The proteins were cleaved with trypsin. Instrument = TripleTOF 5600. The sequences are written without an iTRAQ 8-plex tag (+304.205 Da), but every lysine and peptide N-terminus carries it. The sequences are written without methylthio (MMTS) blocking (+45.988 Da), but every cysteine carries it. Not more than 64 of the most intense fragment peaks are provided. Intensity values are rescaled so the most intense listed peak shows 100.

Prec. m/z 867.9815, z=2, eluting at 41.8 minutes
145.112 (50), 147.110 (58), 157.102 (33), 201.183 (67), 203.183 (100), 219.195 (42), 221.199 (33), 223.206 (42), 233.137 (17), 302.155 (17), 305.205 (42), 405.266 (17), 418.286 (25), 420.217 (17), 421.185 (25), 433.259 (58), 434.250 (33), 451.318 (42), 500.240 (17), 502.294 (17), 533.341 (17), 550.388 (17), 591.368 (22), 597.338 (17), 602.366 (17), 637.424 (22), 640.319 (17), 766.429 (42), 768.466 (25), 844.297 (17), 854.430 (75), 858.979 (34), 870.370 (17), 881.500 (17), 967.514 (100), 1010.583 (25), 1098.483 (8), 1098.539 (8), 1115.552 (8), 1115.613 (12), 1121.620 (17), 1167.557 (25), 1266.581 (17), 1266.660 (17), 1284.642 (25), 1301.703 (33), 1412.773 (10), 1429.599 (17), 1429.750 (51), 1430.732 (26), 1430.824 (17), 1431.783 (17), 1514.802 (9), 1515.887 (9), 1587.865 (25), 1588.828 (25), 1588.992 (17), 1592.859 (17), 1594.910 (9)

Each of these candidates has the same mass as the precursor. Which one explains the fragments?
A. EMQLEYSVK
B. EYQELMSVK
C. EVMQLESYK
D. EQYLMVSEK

Which one? B, EYQELMSVK.

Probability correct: 0.99
What each peak is:
434.25,b1
451.32,y1
550.39,y2
637.42,y3
768.47,y4
854.43,b4
858.98,prec-H2O(2+)
967.51,b5
1010.58,y6
1098.54,b6
1121.62,y7-NH3
1167.56,b7-H2O
1284.64,b8
1301.70,y8